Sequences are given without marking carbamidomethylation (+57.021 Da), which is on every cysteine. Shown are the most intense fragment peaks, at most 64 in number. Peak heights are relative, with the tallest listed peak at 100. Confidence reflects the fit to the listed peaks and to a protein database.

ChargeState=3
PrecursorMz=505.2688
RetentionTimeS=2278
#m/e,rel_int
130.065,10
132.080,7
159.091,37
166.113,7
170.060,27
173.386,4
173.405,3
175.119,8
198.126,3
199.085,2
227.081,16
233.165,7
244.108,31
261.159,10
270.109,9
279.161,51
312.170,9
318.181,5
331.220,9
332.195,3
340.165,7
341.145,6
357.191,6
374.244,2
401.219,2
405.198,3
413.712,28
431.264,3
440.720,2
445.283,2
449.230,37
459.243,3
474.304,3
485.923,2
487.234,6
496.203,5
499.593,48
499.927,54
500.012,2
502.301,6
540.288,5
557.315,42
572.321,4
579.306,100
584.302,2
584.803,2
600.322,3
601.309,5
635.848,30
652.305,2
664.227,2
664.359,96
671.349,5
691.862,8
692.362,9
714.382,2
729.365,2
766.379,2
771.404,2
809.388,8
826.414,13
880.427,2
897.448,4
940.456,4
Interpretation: WGIFLAPGDPERR, 99%
PTMs: none
Molecular formula: C70H104N20O18
Calculated monoisotopic mass: 1512.7837 Da
Explained intensity: 81%
Organism: Ferrimicrobium acidiphilum
Residues whose order the peaks leave open: F4-L5, G8-D9, P10-E11
Peak identities: 175.119 y1, 331.220 y2, 166.113 y2^2, 557.315 y4, 279.161 y4^2, 729.365 y6, 826.414 y7, 413.712 y7^2, 897.448 y8, 449.230 y8^2, 579.306 y10^2, 635.848 y11^2, 664.359 y12^2, 244.108 b2, 357.191 b3, 540.288 y4-17, 809.388 y7-17, 405.198 y7-17^2, 880.427 y8-17, 440.720 y8-17^2, 499.593 prec-17^3, 233.165 int(IF-28), 261.159 int(IF), 270.109 int(PGD), 318.181 int(GIF), 332.195 int(FLA), 341.145 int(APGD), 374.244 int(IFL), 431.264 int(GIFL), 445.283 int(IFLA), 496.203 int(PGDPE), 652.305 int(PGDPER), 159.091 immonium W, 499.927 prec-17^3+i

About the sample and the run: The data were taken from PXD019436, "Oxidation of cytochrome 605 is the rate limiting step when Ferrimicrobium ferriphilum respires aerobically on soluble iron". Taxonomy: Ferrimicrobium acidiphilum DSM 19497. Conditions of this sample: run type: fraction series; strain: DSM 19497; material: cells; fraction: basic reverse phase fraction 03. The digest was prepared with trypsin. Precursors were fragmented using HCD; instrument: Orbitrap Fusion.